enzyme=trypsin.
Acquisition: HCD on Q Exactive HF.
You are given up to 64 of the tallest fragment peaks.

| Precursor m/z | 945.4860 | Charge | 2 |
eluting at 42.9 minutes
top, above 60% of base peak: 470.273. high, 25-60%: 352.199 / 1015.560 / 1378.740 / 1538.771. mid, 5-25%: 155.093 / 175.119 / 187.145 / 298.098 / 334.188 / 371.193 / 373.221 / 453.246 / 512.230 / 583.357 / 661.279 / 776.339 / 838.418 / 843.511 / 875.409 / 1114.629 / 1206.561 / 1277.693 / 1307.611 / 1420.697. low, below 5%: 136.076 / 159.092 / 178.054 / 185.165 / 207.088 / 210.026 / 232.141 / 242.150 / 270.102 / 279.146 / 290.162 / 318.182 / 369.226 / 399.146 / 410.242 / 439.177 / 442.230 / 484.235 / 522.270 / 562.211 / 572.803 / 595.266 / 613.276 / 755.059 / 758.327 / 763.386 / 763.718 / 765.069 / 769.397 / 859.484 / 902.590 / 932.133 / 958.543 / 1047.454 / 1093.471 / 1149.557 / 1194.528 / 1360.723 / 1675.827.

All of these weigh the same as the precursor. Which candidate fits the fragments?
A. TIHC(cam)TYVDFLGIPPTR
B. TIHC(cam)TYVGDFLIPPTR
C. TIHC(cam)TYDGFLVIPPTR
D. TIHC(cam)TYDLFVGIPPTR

Answer: B (TIHC(cam)TYVGDFLIPPTR).

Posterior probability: 99%
Explained peaks:
m/z 175.12: y1
m/z 373.22: y3
m/z 470.27: y4
m/z 583.36: y5
m/z 843.51: y7
m/z 958.54: y8
m/z 1015.56: y9
m/z 1114.63: y10
m/z 1277.69: y11
m/z 1378.74: y12
m/z 1538.77: y13
m/z 1675.83: y14
m/z 838.42: y14 2+
m/z 352.20: b3
m/z 512.23: b4
m/z 613.28: b5
m/z 776.34: b6
m/z 875.41: b7
m/z 1047.45: b9
m/z 1194.53: b10
m/z 1307.61: b11
m/z 1420.70: b12
m/z 453.25: y4-NH3
m/z 1360.72: y12-H2O
m/z 334.19: b3-H2O
m/z 595.27: b5-H2O
m/z 758.33: b6-H2O
m/z 187.15: a2
m/z 484.24: a4
m/z 270.10: int. HC(cam)-CO
m/z 298.10: int. HC(cam)
m/z 399.15: int. HC(cam)T
m/z 562.21: int. HC(cam)TY
m/z 136.08: imm Y